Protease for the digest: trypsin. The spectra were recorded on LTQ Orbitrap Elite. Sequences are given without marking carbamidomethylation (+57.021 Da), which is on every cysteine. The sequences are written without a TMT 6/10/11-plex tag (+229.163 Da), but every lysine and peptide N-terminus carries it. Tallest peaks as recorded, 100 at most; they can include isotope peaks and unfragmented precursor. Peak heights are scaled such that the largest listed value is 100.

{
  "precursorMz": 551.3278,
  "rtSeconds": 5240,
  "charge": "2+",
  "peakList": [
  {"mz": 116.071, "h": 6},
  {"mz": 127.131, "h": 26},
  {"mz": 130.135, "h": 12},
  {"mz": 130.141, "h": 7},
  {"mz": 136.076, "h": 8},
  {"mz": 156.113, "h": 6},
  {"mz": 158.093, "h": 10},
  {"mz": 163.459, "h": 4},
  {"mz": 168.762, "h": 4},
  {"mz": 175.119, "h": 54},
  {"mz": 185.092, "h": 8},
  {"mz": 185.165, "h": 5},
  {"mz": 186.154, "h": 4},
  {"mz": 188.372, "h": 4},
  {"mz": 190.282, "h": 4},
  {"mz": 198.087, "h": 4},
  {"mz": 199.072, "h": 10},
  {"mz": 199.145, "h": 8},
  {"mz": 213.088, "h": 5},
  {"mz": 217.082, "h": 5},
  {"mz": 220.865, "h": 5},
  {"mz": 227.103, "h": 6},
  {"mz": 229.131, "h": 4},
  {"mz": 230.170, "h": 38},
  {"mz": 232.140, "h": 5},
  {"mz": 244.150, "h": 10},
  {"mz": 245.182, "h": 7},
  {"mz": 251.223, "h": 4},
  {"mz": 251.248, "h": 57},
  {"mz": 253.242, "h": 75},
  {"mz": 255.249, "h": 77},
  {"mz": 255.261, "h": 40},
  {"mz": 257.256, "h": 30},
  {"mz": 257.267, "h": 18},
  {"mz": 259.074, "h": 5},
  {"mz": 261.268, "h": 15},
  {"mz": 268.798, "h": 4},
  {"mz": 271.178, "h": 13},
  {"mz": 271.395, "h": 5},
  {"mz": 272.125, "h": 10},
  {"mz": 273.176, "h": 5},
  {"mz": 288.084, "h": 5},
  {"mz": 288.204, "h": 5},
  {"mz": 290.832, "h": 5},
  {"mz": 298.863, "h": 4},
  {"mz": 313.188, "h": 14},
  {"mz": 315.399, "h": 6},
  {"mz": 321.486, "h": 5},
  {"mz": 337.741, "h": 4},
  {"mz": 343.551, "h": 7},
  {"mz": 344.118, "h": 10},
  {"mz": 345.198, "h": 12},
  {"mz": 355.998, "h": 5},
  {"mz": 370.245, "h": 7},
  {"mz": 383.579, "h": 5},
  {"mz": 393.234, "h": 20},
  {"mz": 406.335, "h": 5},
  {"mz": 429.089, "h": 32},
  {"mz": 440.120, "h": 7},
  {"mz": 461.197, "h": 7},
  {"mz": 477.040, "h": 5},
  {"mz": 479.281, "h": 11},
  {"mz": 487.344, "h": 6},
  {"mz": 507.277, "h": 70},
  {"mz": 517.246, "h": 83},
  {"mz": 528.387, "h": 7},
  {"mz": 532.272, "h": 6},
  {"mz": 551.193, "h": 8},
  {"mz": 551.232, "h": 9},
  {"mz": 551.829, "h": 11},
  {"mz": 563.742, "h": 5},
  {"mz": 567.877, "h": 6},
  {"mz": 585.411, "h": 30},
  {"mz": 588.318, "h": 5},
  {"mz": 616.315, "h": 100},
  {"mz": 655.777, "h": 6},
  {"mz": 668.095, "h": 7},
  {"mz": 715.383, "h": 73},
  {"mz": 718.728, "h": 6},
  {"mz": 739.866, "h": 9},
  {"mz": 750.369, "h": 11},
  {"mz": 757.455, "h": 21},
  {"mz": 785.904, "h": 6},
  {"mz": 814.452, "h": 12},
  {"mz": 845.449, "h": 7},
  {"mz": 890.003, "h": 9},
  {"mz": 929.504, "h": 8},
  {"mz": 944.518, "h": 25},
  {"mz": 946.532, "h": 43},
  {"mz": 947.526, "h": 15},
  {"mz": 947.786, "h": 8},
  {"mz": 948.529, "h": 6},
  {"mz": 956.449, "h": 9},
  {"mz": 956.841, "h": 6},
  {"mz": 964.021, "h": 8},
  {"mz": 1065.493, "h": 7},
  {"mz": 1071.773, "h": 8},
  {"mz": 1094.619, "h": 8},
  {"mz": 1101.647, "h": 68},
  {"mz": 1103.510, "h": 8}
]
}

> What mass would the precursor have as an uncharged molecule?
It comes to 1100.641 Da, via (m/z − 1.00728) × 2.

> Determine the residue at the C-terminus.
Arginine, symbol R.

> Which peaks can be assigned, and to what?
175.119 -> y1 +R, 288.204 -> y2 +L, 585.411 -> y5 +VVV, 757.455 -> y7 +GD, 345.198 -> b1 +D, 517.246 -> b3 +GD, 616.315 -> b4 +V, 715.383 -> b5 +V, 814.452 -> b6 +V, 158.093 -> y1-NH3, 271.178 -> y2-NH3, 370.245 -> y3-NH3, 588.318 -> a4, 1101.647 -> precursor, 272.125 -> internal GDV, 230.170 -> whole tag, 127.131 -> reporter, 130.135 -> reporter, 130.141 -> reporter

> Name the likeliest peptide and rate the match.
{"DGDVVVLR": "98%"}